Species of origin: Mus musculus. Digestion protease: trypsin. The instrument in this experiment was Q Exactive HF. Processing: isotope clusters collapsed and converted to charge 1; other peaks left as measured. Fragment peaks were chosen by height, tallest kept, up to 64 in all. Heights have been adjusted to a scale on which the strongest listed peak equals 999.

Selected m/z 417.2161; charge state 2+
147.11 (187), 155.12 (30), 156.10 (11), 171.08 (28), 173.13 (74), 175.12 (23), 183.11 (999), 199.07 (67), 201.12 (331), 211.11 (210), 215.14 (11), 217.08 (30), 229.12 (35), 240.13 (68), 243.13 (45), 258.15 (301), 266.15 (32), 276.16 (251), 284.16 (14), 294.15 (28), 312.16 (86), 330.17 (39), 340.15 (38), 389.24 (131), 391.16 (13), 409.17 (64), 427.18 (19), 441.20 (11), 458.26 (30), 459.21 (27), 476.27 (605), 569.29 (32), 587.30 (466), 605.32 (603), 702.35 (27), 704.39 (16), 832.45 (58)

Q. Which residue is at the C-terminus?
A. The residue is lysine (K).

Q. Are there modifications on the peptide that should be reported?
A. No reportable modification.

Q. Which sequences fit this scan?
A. EVESLEK
Est. probability: 99%

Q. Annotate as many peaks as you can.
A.
  147.11 y1
  276.16 y2
  389.24 y3
  476.27 y4
  605.32 y5
  704.39 y6
  229.12 b2
  258.15 y2-H2O
  458.26 y4-H2O
  587.30 y5-H2O
  211.11 b2-H2O
  340.15 b3-H2O
  427.18 b4-H2O
  201.12 a2
  330.17 a3
  199.07 int ES-H2O
  215.14 int LE-CO
  217.08 int ES
  243.13 int LE
  459.21 int ESLE